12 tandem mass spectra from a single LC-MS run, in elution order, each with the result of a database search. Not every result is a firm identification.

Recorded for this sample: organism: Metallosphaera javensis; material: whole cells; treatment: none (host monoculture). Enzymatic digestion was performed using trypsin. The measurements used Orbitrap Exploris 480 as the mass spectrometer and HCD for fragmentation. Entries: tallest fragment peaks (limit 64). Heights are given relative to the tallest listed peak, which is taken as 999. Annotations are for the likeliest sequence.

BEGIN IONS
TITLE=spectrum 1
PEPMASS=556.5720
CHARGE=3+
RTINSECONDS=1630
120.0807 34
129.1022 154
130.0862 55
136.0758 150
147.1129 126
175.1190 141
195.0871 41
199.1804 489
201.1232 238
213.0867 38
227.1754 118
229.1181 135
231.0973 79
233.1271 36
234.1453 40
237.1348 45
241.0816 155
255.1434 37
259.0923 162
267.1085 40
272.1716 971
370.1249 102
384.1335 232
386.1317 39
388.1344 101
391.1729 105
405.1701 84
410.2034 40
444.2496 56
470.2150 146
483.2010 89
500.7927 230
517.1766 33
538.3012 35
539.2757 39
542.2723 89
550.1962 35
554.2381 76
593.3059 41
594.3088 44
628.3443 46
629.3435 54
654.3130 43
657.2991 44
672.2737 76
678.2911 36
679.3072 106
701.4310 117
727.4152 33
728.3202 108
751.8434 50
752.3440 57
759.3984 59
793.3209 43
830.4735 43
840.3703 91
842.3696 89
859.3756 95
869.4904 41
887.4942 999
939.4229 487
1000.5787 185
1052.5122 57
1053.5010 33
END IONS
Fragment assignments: -
Call: unknown

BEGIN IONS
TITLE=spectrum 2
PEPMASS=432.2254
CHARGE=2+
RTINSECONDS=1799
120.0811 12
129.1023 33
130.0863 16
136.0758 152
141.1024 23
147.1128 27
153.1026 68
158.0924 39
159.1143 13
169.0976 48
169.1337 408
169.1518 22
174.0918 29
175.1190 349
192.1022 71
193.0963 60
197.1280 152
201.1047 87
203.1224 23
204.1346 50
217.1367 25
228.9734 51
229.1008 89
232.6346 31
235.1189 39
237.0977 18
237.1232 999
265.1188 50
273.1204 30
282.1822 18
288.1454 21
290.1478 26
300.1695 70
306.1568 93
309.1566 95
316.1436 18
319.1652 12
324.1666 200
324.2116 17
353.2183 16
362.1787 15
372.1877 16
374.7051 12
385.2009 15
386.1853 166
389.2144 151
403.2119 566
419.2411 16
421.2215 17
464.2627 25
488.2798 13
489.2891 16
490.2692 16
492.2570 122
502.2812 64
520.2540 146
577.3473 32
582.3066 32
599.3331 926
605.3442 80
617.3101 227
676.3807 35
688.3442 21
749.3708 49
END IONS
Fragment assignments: 136.0758 = immonium Y | 158.0924 = y1-NH3 | 169.1337 = PV-CO internal | 175.1190 = y1 | 197.1280 = PV internal | 201.1047 = PM-CO internal | 229.1008 = PM internal | 237.1232 = a2 | 265.1188 = b2 | 300.1695 = y5(2+) | 306.1568 = y2 | 385.2009 = y3-H2O | 386.1853 = y3-NH3 | 403.2119 = y3 | 502.2812 = y4 | 582.3066 = y5-NH3 | 599.3331 = y5
Call: TYPVPMR 85%; else something unlisted 15%
PTMs: none
Precursor error: -1.0 ppm
Apparently also in the isolation window: SVHPAIAPMVDR, charge 3, m/z 431.56; its peaks: 290.1478 = y2 | 324.1666 = b3 | 389.2144 = y3 | 421.2215 = b4 | 492.2570 = b5 | 520.2540 = y4 | 605.3442 = b6 | 617.3101 = y5 | 676.3807 = b7 | 688.3442 = y6

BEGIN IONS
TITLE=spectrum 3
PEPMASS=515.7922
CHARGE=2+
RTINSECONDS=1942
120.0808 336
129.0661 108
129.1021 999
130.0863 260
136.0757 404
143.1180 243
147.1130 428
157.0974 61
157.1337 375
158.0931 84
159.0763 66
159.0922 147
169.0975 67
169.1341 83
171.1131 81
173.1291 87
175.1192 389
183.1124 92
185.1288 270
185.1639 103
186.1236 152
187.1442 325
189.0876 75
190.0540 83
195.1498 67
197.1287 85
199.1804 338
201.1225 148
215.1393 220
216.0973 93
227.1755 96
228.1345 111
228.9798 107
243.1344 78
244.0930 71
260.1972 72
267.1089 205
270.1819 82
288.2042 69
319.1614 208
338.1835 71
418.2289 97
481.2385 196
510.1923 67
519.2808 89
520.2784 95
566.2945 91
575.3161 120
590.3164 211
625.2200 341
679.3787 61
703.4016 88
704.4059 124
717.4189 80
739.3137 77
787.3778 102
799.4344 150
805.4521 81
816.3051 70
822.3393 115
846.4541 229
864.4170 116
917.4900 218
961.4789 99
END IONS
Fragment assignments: 129.1021 = y1-H2O | 130.0863 = y1-NH3 | 147.1130 = y1 | 157.1337 = a2 | 185.1288 = b2 | 260.1972 = y2 | 717.4189 = y6 | 846.4541 = y7 | 917.4900 = y8
Call: LAEENTLLK 90%
PTMs: none
Precursor error: -0.8 ppm

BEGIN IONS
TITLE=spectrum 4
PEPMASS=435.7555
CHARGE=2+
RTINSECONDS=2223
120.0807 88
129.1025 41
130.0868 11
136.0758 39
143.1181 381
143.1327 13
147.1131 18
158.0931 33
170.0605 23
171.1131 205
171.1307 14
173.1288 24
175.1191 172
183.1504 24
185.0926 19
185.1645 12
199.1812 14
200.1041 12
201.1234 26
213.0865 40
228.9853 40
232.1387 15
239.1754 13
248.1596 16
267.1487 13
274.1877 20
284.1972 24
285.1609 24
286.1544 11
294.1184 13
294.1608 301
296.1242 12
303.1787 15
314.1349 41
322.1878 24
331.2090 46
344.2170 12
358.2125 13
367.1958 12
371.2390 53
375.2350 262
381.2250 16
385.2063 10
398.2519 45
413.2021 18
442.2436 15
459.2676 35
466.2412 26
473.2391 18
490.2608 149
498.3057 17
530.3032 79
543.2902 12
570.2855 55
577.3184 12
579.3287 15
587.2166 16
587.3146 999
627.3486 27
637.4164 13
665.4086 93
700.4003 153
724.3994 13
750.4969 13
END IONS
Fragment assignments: 143.1181 = a2 | 158.0931 = y1-NH3 | 171.1131 = b2 | 173.1288 = TV-CO internal | 175.1191 = y1 | 185.0926 = PD-CO internal | 201.1234 = TV internal | 213.0865 = PD internal | 274.1877 = y2 | 284.1972 = b3 | 294.1608 = y5(2+) | 296.1242 = PDT-H2O internal | 314.1349 = PDT internal | 358.2125 = y3-NH3 | 375.2350 = y3 | 413.2021 = PDTV internal | 473.2391 = y4-NH3 | 490.2608 = y4 | 570.2855 = y5-NH3 | 587.3146 = y5 | 700.4003 = y6
Call: GIIPDTVR 95%
PTMs: none
Precursor error: -0.7 ppm
Apparently also in the isolation window: QRLPLGIAQVGR, charge 3, m/z 436.60; its peaks: 232.1387 = y2 | 331.2090 = y3 | 398.2519 = b3 | 459.2676 = y4 | 530.3032 = y5 | 665.4086 = b6

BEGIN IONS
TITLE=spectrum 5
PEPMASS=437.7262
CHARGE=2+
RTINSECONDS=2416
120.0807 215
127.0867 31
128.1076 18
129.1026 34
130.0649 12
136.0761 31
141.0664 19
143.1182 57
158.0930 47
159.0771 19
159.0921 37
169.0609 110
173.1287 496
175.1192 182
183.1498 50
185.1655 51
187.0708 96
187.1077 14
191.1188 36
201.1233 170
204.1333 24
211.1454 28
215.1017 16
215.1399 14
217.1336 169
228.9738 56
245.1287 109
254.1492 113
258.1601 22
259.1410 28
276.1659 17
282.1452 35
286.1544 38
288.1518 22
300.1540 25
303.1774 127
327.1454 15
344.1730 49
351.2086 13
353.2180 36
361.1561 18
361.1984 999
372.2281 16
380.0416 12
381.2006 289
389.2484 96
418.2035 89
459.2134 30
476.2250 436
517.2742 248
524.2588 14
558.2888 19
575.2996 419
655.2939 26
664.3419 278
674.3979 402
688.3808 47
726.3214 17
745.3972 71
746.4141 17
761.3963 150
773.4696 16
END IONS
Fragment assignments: 158.0930 = y1-NH3 | 159.0771 = a2 | 159.0921 = immonium W | 169.0609 = b2-H2O | 175.1192 = y1 | 187.0708 = b2 | 187.1077 = VD-CO internal | 215.1017 = VD internal | 282.1452 = b3-H2O | 288.1518 = y4(2+) | 300.1540 = b3 | 344.1730 = y2-NH3 | 361.1984 = y2 | 476.2250 = y3 | 575.2996 = y4 | 688.3808 = y5 | 745.3972 = y6
Call: EGIVDWR 95%
PTMs: none
Precursor error: +3.9 ppm

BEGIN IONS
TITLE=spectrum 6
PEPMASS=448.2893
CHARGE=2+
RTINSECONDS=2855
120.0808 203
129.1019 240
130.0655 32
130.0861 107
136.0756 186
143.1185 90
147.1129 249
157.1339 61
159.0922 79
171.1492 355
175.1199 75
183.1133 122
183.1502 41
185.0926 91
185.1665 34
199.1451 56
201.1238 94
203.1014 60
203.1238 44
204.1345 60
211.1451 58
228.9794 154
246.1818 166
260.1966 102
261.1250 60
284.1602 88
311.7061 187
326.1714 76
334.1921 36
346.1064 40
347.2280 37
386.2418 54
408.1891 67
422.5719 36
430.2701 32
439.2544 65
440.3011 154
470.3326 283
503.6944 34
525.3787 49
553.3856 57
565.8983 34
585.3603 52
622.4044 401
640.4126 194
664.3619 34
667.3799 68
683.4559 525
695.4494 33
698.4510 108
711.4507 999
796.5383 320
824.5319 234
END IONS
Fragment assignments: -
Call: unassigned

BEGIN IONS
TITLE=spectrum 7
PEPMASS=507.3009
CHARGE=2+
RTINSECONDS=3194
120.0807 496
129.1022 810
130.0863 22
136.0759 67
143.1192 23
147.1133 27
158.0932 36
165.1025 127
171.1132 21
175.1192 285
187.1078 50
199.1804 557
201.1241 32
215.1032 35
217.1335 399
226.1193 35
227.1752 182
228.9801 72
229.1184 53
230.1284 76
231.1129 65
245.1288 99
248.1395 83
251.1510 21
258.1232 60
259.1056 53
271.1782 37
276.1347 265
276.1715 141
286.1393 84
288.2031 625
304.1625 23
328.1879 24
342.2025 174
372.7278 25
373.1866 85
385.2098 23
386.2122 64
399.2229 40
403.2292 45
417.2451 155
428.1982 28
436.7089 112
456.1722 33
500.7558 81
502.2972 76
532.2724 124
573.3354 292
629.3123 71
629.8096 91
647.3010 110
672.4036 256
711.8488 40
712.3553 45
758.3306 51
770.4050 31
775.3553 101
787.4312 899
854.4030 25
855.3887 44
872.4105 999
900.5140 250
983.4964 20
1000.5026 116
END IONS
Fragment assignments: 158.0932 = y1-NH3 | 175.1192 = y1 | 199.1804 = a2 | 227.1752 = b2 | 271.1782 = y2-NH3 | 286.1393 = DAV internal | 288.2031 = y2 | 328.1879 = VDI internal | 342.2025 = b3 | 385.2098 = y7-H2O(2+) | 399.2229 = IDAV internal | 403.2292 = y3 | 502.2972 = y4 | 672.4036 = y6 | 770.4050 = y7-NH3 | 787.4312 = y7 | 900.5140 = y8
Call: IIDAVVDIR 90%
PTMs: none
Precursor error: -4.4 ppm

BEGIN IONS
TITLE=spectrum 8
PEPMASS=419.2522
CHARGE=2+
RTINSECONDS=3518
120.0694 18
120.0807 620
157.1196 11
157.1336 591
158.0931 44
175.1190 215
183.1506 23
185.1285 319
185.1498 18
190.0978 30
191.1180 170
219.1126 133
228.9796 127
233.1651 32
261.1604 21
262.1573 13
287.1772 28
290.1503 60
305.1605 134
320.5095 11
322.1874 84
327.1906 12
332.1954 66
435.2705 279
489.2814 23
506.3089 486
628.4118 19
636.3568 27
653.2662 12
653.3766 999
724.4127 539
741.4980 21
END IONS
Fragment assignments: 120.0807 = immonium F | 157.1336 = a2 | 158.0931 = y1-NH3 | 175.1190 = y1 | 185.1285 = b2 | 191.1180 = AF-CO internal | 219.1126 = AF internal | 233.1651 = LF-CO internal | 261.1604 = LF internal | 290.1503 = AFA internal | 305.1605 = y2-NH3 | 322.1874 = y2 | 327.1906 = y5(2+) | 332.1954 = b3 | 435.2705 = y3 | 489.2814 = y4-NH3 | 506.3089 = y4 | 653.3766 = y5 | 724.4127 = y6
Call: LAFALFR 95%
PTMs: none
Precursor error: -1.2 ppm

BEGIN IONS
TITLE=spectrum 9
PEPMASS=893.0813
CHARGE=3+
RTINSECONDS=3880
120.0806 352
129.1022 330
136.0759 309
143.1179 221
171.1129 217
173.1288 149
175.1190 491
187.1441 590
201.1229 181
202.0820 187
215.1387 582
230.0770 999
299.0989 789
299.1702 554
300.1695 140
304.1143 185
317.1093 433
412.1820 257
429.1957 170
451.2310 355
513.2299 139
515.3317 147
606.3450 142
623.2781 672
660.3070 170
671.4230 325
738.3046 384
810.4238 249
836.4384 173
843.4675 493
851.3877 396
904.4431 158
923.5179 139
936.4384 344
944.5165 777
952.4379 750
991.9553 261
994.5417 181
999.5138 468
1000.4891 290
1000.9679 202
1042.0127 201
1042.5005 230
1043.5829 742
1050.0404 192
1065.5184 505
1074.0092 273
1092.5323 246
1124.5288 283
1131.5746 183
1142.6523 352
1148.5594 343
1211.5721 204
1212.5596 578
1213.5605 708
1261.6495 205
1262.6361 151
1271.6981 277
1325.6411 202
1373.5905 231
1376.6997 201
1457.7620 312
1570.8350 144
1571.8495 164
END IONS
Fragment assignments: -
Call: no reliable match
Part of the spectrum fits: TILGEEVVTGDGVLLNR, charge 2, m/z 892.99; its peaks: 175.1190 = y1 | 215.1387 = b2 | 515.3317 = y4 | 671.4230 = y6 | 843.4675 = y8 | 944.5165 = y9 | 1043.5829 = y10 | 1142.6523 = y11 | 1271.6981 = y12 | 1457.7620 = y14 | 1570.8350 = y15

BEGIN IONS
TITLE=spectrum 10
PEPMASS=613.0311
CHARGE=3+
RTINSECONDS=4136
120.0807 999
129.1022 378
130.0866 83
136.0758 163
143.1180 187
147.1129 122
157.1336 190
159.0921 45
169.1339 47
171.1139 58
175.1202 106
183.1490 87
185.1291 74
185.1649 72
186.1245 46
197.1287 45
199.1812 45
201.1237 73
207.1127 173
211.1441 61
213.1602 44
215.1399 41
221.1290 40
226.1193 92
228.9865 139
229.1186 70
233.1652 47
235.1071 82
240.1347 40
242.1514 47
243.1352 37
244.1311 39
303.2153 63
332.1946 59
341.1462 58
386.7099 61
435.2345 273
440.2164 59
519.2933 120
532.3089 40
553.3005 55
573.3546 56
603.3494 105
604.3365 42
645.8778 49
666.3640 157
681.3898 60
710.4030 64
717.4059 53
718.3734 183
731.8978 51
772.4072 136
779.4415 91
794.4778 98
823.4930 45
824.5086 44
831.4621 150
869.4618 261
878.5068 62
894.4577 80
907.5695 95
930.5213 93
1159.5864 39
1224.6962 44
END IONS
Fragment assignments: 129.1022 = y1-H2O | 130.0866 = y1-NH3 | 147.1129 = y1 | 332.1946 = y3 | 532.3089 = y5 | 603.3494 = y6 | 681.3898 = b6 | 718.3734 = y7 | 794.4778 = b7 | 831.4621 = y8 | 907.5695 = b8 | 930.5213 = y9
Call: IKPNEVILVIDASLGQK 99%
PTMs: none
Precursor error: -0.3 ppm

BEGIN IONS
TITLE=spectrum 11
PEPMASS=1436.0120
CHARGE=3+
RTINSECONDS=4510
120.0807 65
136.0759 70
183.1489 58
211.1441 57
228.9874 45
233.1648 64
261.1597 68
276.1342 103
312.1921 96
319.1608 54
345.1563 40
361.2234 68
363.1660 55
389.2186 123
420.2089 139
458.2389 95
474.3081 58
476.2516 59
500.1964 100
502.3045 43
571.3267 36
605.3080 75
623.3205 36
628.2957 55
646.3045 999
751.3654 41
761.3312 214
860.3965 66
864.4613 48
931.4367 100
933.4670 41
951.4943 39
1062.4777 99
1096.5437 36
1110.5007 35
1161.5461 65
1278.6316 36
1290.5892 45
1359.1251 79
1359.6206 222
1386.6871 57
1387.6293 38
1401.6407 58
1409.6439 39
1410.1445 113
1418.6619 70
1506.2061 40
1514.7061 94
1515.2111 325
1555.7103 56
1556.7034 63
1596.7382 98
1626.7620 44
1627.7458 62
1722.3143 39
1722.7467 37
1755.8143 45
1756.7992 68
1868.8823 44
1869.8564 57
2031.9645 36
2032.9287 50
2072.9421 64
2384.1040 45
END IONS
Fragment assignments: -
Call: unassigned

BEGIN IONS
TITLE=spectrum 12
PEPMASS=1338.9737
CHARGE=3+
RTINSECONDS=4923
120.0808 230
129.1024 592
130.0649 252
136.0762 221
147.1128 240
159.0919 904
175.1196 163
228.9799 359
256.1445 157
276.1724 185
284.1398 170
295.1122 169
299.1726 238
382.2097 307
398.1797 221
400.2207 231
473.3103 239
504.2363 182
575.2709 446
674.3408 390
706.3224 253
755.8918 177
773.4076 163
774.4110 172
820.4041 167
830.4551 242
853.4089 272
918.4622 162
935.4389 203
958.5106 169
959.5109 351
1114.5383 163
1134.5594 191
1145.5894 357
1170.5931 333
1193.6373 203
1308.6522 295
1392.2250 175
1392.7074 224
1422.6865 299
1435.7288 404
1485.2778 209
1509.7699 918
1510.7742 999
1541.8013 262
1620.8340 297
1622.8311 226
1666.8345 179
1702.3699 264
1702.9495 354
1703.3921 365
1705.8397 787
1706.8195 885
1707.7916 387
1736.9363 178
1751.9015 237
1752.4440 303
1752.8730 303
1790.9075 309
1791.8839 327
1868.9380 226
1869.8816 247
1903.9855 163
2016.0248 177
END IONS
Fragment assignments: 120.0808 = immonium F | 129.1024 = y1-H2O | 136.0762 = immonium Y | 147.1128 = y1 | 159.0919 = immonium W | 276.1724 = b2 | 473.3103 = y4 | 830.4551 = y7 | 853.4089 = y13(2+) | 959.5109 = y8 | 1145.5894 = y9 | 1308.6522 = y10 | 1422.6865 = y11 | 1705.8397 = y13 | 1868.9380 = b15
Call: FKPDFYAQLVTDWAWFMYPWNYWEDEINLVK 90%
PTMs: none
Precursor error: +4.7 ppm